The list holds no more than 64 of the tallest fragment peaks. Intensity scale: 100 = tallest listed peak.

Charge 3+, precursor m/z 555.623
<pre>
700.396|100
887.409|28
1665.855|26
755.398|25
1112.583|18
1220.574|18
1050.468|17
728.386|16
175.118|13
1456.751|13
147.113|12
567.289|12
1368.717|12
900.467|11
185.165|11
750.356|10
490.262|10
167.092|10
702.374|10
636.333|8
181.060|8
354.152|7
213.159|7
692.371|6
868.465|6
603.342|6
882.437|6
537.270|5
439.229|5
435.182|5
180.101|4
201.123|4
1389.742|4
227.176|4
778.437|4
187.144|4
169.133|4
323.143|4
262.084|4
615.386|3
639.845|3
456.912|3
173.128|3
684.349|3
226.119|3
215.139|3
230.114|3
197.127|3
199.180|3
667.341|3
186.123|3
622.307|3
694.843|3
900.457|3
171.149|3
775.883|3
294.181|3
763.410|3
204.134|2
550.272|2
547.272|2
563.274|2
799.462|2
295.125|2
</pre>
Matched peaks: y1 +K 147.11 | y6 615.39 | y7 +Y 778.44 | y11^2 636.33 | b2 +(+57.02)-HQ 323.14 | b6 750.36 | b7 +H 887.41 | b8 +Y 1050.47 | b10 +LG 1220.57 | b11^2 +L 667.34 | a1 167.09
Hits:
1. (+57.02)-HQAQIDHYLGLANK - 65%

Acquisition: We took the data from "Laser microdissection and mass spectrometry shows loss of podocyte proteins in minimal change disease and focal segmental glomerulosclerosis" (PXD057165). The specimen is from Homo sapiens. Digestion protease: trypsin. Instrument: Q Exactive.